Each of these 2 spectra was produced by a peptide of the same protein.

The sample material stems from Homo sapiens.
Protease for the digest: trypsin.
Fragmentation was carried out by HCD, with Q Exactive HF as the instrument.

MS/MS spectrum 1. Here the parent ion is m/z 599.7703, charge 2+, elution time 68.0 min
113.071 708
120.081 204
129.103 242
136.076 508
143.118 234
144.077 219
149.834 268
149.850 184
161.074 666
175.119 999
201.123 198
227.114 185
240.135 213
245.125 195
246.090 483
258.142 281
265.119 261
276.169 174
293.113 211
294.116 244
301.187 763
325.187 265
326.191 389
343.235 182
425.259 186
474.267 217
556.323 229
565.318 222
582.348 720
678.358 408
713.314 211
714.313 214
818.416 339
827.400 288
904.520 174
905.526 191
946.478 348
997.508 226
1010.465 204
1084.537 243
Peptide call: [Carbamidomethyl]-MGAGM[Oxidation]GFGLER
Conf.: 85%
Also possible: anything else - 15%
Peak identities: y1 175.119; y4 474.267; y6 678.358; y10 1010.465; b2 246.090; y8-CH4SO 818.416; y10-CH4SO 946.478; a1 161.074; imm. F 120.081

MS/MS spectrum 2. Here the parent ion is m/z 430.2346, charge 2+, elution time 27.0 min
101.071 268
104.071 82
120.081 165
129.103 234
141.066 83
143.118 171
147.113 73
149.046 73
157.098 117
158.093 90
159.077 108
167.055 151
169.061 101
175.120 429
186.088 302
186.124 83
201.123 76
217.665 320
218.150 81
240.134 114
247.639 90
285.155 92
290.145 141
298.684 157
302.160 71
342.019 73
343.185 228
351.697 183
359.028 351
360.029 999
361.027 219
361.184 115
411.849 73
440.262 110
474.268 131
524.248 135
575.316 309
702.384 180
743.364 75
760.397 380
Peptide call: VGQTIE[Carbamidomethyl]R
Conf.: 90%
Also possible: none close
Peak identities: y1 175.120; y2 361.184; y3 474.268; y4 575.316; y6 760.397; b2 157.098; b3 285.155; y1-NH3 158.093; y5-H2O++ 343.185; y6-NH3 743.364; a2 129.103; imm. Q 101.071

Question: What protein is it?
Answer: Heterogeneous nuclear ribonucleoprotein M (HNRNPM, P52272).

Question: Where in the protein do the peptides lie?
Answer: MGAGMGFGLER (486-496), VGQTIER (504-510).

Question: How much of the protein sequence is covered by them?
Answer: 18 of 730 residues covered (2%).